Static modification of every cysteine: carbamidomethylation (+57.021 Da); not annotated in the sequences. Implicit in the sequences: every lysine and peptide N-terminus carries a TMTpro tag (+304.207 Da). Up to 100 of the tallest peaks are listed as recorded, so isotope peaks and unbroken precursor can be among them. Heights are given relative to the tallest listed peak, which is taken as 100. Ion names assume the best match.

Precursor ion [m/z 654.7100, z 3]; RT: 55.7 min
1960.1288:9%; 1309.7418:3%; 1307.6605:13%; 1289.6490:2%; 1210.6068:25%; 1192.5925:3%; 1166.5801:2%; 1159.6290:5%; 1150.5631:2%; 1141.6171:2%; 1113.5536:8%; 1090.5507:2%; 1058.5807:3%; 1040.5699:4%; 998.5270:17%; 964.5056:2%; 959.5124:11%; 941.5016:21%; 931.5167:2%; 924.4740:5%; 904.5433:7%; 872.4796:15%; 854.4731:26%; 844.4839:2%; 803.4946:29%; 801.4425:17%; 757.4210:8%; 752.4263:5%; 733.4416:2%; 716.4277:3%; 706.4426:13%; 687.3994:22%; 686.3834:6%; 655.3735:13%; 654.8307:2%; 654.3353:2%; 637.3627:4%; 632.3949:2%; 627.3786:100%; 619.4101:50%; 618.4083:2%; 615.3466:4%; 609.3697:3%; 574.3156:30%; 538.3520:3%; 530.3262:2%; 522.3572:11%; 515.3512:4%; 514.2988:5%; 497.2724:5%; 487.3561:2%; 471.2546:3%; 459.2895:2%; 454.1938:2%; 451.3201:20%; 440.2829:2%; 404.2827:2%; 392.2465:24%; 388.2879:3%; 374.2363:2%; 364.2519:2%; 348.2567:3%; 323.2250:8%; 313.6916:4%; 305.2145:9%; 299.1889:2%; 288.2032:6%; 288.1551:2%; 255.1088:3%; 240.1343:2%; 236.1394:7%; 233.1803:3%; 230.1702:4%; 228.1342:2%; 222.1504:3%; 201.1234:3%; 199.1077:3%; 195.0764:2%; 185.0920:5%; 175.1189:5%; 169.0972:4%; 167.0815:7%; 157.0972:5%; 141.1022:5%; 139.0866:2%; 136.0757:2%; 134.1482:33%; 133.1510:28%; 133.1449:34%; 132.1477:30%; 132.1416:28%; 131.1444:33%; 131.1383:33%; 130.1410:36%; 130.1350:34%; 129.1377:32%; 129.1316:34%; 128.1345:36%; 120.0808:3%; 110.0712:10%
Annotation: 451.3201 = y1, 522.3572 = y2, 619.4101 = y3, 706.4426 = y4, 803.4946 = y5, 904.5433 = y6, 752.4263 = y12++, 459.2895 = b2, 574.3156 = b3, 687.3994 = b4, 801.4425 = b5, 872.4796 = b6, 959.5124 = b7, 1058.5807 = b8, 1159.6290 = b9, 854.4731 = b6-H2O, 941.5016 = b7-H2O, 1040.5699 = b8-H2O, 1141.6171 = b9-H2O, 844.4839 = a6, 931.5167 = a7, 141.1022 = int PA-CO, 157.0972 = int PS-CO, 167.0815 = int PS-H2O, 169.0972 = int PA, 185.0920 = int PS, 199.1077 = int TP, 201.1234 = int VT, 228.1342 = int LN, 288.1551 = int SVT, 305.2145 = tag ion, 128.1345 = reporter ion, 129.1316 = reporter ion, 129.1377 = reporter ion, 130.1350 = reporter ion, 130.1410 = reporter ion, 131.1383 = reporter ion, 131.1444 = reporter ion, 132.1416 = reporter ion, 132.1477 = reporter ion, 133.1449 = reporter ion, 133.1510 = reporter ion, 134.1482 = reporter ion
Assignment: PGDLNASVTPSPAK
Conf.: 0.99
Lower-ranked matches: none close
Formula: C74[13C]14H146N18[15N]4O27 | Intensity explained: 66% | Bond coverage: 12 of 13 | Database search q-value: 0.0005 | Protein match: BLOC-1-related complex subunit 5 (Borcs5, F7EXS9) | Species: Rattus norvegicus | Measured neutral mass: 1961.108 Da

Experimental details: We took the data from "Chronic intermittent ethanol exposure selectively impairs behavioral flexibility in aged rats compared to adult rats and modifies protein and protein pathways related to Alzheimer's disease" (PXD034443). Sample: Rattus norvegicus. Sample details: material: hippocampus; time: aged (70 weeks old at start); tmt mix: ethanol gavage and water gavage rats; fraction: 3. Cleaved with trypsin. Note that the instrument was Q Exactive HF.